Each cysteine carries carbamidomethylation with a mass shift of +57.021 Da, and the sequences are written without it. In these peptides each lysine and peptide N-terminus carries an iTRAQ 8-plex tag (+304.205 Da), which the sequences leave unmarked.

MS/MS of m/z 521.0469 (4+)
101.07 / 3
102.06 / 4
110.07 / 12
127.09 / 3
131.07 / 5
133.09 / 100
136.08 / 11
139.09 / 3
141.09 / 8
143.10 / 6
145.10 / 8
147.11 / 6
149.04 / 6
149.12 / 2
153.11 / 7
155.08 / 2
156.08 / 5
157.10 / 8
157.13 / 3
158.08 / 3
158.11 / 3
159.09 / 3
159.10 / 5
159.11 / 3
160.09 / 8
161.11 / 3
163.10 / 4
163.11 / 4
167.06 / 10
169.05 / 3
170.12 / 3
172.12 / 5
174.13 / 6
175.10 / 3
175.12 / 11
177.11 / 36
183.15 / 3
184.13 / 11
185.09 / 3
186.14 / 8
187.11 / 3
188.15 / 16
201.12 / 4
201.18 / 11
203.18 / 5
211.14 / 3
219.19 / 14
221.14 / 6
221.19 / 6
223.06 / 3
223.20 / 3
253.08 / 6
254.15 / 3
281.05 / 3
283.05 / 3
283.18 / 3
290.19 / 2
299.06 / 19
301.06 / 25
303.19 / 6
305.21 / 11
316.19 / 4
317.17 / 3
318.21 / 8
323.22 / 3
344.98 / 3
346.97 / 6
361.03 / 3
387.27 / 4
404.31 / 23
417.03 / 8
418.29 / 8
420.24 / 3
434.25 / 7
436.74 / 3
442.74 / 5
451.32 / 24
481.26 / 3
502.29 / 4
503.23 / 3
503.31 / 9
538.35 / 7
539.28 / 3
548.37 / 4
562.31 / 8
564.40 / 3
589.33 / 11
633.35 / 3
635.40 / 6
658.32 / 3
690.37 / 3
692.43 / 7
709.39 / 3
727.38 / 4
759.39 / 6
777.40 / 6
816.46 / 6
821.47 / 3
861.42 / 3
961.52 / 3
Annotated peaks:
m/z 451.32: y1
m/z 562.31: b3
m/z 318.21: y3^2
m/z 538.35: y2
m/z 692.43: y4
m/z 434.25: b1
m/z 759.39: b6-18
m/z 777.40: b6
m/z 635.40: y3
m/z 102.06: imm. E
m/z 961.52: b8
m/z 633.35: b4
m/z 821.47: y5
m/z 690.37: b5
Suggested sequence: EAGAGSLAISVEGPSK [0.90]
Modified residues: only the fixed ones
Elemental formula: C76[13C]14H153N23[15N]2O30
Calculated monoisotopic mass: 2080.1626 Da
Error: -1.9 ppm
Matched intensity: 13%
Bonds covered: 11 of 15
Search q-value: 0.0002
Species: Penaeus vannamei
Precursor neutral mass: 2080.158 Da
Residues whose order the peaks leave open: A2-G3, L7-A8, I9-V11

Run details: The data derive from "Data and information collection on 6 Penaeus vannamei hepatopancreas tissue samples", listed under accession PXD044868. Source species: Penaeus vannamei. Proteolysis was carried out with trypsin. The instrument used was Q Exactive HF.